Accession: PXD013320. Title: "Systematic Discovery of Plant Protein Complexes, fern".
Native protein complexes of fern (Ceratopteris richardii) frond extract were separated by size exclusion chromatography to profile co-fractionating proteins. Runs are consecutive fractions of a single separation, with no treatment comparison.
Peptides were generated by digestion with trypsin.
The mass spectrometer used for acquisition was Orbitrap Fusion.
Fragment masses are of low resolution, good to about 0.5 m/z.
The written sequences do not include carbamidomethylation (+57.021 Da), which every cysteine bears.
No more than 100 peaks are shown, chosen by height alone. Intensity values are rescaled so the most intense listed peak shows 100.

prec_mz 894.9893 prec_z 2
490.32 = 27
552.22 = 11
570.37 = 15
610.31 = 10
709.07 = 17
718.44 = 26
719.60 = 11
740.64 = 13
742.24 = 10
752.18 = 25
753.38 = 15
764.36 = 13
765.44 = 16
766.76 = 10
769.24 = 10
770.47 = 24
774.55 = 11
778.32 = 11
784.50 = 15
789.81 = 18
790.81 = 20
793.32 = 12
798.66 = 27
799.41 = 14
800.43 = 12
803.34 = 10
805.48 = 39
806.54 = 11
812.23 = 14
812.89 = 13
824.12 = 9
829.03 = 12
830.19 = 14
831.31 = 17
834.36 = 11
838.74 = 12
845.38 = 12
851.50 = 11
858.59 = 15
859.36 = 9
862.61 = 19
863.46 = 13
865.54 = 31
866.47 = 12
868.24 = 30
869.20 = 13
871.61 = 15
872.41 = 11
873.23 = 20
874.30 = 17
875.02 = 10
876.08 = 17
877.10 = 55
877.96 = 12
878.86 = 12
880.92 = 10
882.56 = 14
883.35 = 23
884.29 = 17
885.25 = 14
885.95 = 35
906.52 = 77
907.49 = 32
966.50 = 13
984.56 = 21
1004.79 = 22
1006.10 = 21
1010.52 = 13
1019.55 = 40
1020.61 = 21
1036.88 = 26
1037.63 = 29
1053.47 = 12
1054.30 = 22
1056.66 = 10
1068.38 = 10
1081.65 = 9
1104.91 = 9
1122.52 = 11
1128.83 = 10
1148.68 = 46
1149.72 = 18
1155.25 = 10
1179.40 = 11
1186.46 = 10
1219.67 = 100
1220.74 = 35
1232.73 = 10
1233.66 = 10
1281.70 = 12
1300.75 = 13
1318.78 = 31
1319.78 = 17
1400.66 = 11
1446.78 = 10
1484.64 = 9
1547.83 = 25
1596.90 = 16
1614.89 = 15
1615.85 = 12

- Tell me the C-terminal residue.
  Arginine (R)

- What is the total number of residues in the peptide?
  16 residues.

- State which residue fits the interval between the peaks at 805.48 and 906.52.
  The gap is 101.04, which matches threonine (T), residue mass 101.05.

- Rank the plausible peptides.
  #1 LQTQVAEITSDITTIR, 0.99

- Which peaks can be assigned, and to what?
  490.32 [y(4)] | 570.37 [b(5)] | 610.31 [y(11)^2+] | 718.44 [y(6)] | 719.60 [y(6) isotope] | 770.47 [b(7)] | 774.55 [y(14)^2+] | 805.48 [y(7)] | 806.54 [y(7) isotope] | 865.54 [b(8)-H2O] | 885.95 [precursor-H2O^2+] | 906.52 [y(8)] | 907.49 [y(8) isotope] | 966.50 [b(9)-H2O] | 984.56 [b(9)] | 1019.55 [y(9)] | 1020.61 [y(9) isotope] | 1148.68 [y(10)] | 1149.72 [y(10) isotope] | 1219.67 [y(11)] | 1220.74 [y(11) isotope] | 1281.70 [b(12)-H2O] | 1300.75 [y(12)-H2O] | 1318.78 [y(12)] | 1319.78 [y(12) isotope] | 1400.66 [b(13)] | 1446.78 [y(13)] | 1547.83 [y(14)] | 1596.90 [b(15)-H2O] | 1614.89 [b(15)] | 1615.85 [b(15) isotope]

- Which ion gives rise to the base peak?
  Identity of m/z 1219.67: y(11) - the last 11 residues (AEITSDITTIR), charge 1+.